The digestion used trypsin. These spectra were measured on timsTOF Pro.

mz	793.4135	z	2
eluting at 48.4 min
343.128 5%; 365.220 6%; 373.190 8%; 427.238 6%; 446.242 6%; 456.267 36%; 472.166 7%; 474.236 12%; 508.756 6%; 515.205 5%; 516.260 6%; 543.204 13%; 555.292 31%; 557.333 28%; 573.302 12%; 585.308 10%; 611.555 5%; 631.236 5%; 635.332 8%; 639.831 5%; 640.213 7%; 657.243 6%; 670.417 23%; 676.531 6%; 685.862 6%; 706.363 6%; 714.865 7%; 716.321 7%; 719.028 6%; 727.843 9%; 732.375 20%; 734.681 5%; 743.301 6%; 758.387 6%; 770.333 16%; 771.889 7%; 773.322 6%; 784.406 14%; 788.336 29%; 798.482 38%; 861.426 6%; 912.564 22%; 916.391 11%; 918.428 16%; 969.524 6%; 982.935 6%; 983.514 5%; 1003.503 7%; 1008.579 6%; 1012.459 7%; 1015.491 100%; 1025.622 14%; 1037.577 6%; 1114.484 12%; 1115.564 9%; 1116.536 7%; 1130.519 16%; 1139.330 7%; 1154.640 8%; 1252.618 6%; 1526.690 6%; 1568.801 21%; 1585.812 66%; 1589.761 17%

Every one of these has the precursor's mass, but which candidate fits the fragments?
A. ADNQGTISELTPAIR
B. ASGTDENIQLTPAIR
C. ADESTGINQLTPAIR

B, sequence ASGTDENIQLTPAIR.

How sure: high
What each peak is:
543.204	b(6)-H2O
557.333	y(5)
635.332	y(11) 2+
657.243	b(7)-H2O
670.417	y(6)
685.862	y(12) 2+
770.333	b(8)-H2O
784.406	parent-H2O 2+
788.336	b(8)
798.482	y(7)
916.391	b(9)
1008.579	y(9)-NH3
1012.459	b(10)-NH3
1130.519	b(11)
1154.640	y(10)
1252.618	y(11)-NH3
Probably mixed in: VIC[Carbamidomethyl]TVPGEFPGAGQR [z=2] - b(4) 474.236, b(5) 573.302, y(6) 585.308, y(7) 732.375, y(9) 918.428, y(10) 1015.491